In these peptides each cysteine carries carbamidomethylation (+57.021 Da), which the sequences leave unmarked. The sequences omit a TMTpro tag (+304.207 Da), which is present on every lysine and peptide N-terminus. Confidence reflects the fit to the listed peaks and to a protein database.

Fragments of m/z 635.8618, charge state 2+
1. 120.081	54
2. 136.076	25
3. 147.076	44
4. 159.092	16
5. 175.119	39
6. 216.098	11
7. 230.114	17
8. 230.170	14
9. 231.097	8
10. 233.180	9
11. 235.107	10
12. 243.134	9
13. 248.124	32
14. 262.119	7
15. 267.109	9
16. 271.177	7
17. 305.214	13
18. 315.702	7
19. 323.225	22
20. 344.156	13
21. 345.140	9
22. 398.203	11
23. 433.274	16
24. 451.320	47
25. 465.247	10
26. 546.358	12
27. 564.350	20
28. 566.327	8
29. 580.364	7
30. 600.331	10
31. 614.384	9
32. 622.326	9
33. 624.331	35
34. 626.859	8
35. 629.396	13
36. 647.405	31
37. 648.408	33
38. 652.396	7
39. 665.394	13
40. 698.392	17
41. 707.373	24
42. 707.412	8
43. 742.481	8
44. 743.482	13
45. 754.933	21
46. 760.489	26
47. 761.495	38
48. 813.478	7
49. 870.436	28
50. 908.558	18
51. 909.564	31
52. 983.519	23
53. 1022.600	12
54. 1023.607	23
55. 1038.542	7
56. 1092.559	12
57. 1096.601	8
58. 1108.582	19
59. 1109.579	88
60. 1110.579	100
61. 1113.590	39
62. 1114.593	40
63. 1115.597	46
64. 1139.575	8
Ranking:
- CLEYLLR - 90%
Calculated mass: 1269.7076 Da
Error: +1.2 ppm
Explained intensity: 15%
Taxon: Mus musculus
Measured neutral mass: 1269.709 Da
Order not fixed by the main ion series: L2-E3
Annotation:
y1 +R	175.119
y4 +YLL	564.350
b1 +C	465.247
b3 +LE	707.373
b4 +Y	870.436
b5 +L	983.519
b6 +L	1096.601
y2-NH3	271.177
p-H2O^2	626.859
imm. Y	136.076
whole tag	305.214

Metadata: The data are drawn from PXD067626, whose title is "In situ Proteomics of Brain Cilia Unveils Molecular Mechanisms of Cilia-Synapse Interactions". Sampled organism(s): Mus musculus. Conditions of this sample: extract: streptavidin-enriched biotinylated proteins; fraction: fraction 8. The proteins underwent trypsin digestion. The fragments were produced by HCD.